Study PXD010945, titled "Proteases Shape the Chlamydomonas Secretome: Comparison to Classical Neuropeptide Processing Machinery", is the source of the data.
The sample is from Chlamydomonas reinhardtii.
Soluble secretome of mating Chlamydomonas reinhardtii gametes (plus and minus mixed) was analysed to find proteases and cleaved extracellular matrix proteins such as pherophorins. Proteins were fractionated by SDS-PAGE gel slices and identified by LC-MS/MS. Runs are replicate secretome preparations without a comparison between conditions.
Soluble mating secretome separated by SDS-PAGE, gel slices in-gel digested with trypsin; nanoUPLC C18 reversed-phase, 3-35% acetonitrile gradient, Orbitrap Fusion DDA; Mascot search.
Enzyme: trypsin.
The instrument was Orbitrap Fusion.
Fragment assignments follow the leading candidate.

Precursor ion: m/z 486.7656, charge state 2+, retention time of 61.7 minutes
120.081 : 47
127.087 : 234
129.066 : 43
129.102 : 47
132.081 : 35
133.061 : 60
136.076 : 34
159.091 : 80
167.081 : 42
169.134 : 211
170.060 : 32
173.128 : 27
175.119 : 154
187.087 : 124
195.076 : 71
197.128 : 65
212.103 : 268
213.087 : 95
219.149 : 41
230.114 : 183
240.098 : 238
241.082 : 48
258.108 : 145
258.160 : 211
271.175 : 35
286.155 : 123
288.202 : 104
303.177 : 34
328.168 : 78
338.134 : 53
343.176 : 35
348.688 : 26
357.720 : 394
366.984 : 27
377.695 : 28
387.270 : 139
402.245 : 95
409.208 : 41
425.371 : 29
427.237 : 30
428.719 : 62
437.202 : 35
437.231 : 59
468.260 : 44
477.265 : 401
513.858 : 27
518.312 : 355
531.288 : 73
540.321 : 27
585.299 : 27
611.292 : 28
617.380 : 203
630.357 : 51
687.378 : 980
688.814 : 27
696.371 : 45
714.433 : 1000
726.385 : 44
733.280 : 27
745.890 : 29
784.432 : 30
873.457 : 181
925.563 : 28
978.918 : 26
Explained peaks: y1 at 175.119; y2 at 303.177; y3 at 402.245; y4 at 531.288; y5 at 630.357; y6 at 687.378; y7 at 873.457; y7++ at 437.231; b2 at 286.155; b3 at 343.176; y7-NH3++ at 428.719; a2 at 258.160; imm. W at 159.091
Best hit: VWGVEVQR [99%]
PTMs: none; Monoisotopic mass: 971.5189 Da; Mass error: -2.3 ppm; Bonds covered: 7 of 7; Protein match: THIF-type NAD/FAD binding fold domain-containing protein (CHLRE_09g408550v5, A0A2K3DFH6); Residues: 22-29; Measured neutral mass: 971.517 Da; Order not shown by the fragments: none